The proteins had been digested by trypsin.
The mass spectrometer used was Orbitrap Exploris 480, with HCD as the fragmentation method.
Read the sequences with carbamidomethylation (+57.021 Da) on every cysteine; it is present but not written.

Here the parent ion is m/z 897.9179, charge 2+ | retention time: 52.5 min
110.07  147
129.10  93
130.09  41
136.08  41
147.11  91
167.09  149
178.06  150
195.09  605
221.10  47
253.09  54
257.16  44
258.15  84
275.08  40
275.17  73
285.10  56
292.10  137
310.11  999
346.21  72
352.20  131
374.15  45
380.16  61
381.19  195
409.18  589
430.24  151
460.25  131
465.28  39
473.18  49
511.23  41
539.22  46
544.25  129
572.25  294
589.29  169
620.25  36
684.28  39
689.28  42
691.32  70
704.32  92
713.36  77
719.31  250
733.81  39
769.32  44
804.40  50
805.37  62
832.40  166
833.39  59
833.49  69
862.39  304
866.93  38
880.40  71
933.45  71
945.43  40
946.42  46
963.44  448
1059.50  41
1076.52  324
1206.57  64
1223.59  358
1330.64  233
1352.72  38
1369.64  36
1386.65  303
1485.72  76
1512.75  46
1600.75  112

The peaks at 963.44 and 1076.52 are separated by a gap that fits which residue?
Subtraction gives 113.08, which matches the residue mass of leucine or isoleucine (L/I) (113.08).

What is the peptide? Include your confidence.
GHDVYFLTGTDENAQK, probability 99%

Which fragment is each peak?
b(3) 310.11
b(2) 195.09
b(4) 409.18
y(9) 963.44
y(11) 1223.59
y(10) 1076.52
y(8) 862.39
y(12) 1386.65
b(5) 572.25
b(6) 719.31
a(4) 381.19
y(5) 589.29
b(7) 832.40
a(2) 167.09
H immonium 110.07
b(3)-H2O 292.10
y(4) 460.25
a(5) 544.25
y(14) 1600.75
y(1)-H2O 129.10
y(6) 704.32
y(1) 147.11
y(2)-NH3 258.15
y(13) 1485.72
y(2) 275.17
y(3) 346.21
b(8) 933.45
a(6) 691.32
y(11)-NH3 1206.57
y(7) 805.37
HD internal 253.09
a(7) 804.40
y(9)-NH3 946.42
y(2)-H2O 257.16
y(10)-NH3 1059.50
Y immonium 136.08
y(1)-NH3 130.09
y(9)-H2O 945.43
y(12)-NH3 1369.64

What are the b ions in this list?
b2, b3, b4, b5, b6, b7 and b8.

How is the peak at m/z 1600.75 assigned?
Ion y(14) is the peak at m/z 1600.75: the last 14 residues (DVYFLTGTDENAQK), charge 1+.